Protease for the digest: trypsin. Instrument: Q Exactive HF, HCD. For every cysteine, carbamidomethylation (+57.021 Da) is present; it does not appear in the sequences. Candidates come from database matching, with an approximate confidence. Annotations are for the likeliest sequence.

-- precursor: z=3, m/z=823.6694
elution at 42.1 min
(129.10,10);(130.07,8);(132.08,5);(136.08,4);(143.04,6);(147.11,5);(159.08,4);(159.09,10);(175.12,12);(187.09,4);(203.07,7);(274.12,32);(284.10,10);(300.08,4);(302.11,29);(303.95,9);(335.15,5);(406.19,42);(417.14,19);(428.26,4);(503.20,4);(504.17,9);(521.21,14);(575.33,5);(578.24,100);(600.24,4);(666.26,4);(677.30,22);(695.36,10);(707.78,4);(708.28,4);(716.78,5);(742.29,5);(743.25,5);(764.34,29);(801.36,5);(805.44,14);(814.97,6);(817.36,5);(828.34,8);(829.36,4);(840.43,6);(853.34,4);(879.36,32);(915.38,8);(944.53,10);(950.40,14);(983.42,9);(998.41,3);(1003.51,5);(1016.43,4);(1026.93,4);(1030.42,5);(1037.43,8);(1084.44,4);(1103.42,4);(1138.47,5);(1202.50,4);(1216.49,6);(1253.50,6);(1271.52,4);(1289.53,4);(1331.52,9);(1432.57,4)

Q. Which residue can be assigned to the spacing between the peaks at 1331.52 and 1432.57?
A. The residue matching the gap of 101.05 is threonine (T), residue mass 101.05.

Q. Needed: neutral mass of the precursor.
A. 2467.986 Da = 3 × (m/z − 1.00728).

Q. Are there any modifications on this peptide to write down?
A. Yes, report deamidation on N19.

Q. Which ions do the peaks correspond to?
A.
175.12 y1+
335.15 y2+
406.19 y3+
521.21 y4+
578.24 y5+
677.30 y6+
764.34 y7+
879.36 y8+
950.40 y9+
1037.43 y10+
1138.47 y11+
1253.50 y12+
983.42 y18++
1026.93 y19++
1084.44 y20++
302.11 b2+
417.14 b3+
504.17 b4+
1216.49 b10+
1331.52 b11+
666.26 b11++
1432.57 b12+
716.78 b12++
284.10 b2-H2O+
707.78 b12-H2O++
274.12 a2+
159.08 internal SA
203.07 internal DS
600.24 internal PYSHD
136.08 Imm-Y
159.09 Imm-W
708.28 b12-H2O++ iso1

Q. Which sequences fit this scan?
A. {"DWDSPYSHDLDTSADSVGN(deam)ACR": "99%"}